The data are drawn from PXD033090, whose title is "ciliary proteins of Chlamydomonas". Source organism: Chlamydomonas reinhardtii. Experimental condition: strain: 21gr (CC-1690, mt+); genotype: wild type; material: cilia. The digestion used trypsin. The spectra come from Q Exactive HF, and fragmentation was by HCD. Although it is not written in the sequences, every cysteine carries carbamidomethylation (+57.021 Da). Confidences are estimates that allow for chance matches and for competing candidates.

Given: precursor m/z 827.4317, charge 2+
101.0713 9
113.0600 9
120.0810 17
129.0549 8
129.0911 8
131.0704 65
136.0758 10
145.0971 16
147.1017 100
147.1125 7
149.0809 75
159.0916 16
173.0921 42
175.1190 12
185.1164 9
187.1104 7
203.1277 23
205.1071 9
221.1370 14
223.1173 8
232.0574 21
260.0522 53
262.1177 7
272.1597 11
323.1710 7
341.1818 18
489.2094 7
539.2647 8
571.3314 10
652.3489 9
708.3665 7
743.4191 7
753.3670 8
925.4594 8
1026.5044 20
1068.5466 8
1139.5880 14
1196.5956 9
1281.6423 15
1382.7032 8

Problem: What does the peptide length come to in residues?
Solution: Residue count: 15.

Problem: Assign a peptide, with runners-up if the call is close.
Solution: TAVSVQDTTVLNFMK
Reliability: firm, 99%

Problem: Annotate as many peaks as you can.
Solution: 147.1125: y1; 539.2647: y4; 652.3489: y5; 1068.5466: y9; 1196.5956: y10; 1382.7032: y12; 173.0921: b2; 272.1597: b3; 341.1818: b4-H2O; 145.0971: a2; 101.0713: immonium Q; 120.0810: immonium F